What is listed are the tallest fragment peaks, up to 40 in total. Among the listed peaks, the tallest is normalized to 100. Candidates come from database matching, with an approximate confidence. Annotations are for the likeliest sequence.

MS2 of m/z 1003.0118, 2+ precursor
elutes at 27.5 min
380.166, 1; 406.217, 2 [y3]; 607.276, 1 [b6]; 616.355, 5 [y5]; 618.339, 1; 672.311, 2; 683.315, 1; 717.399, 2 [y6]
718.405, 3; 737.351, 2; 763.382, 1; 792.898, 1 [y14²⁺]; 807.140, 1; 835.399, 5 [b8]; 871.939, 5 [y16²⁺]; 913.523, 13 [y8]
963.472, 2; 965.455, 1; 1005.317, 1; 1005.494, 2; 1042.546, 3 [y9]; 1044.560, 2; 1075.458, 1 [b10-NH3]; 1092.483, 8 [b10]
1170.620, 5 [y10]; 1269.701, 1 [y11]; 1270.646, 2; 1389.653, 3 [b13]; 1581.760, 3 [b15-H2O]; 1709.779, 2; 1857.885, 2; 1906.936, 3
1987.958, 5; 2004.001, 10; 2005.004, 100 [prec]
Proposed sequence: VYASGEEVQEPVTPIQMK, probability 0.99
Molecular formula: C88H141N21O30S
Monoisotopic mass: 2003.9874 Da
Error: +10.8 ppm
Cleavages seen: 10 of 17
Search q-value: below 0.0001
Precursor neutral mass: 2004.009 Da

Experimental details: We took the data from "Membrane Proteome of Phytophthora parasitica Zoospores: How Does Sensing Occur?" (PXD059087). Material from Phytophthora nicotianae was analysed. The sample: material: zoospore flagella membrane fraction; time: zoospore stage; medium: V8 liquid medium, then 2% water agar for 7 days, zoospores released in water; extract: membrane-enriched (Mem-PER), SDS-PAGE gel band in-gel tryptic digest. Proteins were cut into peptides with trypsin. Spectra from timsTOF Pro.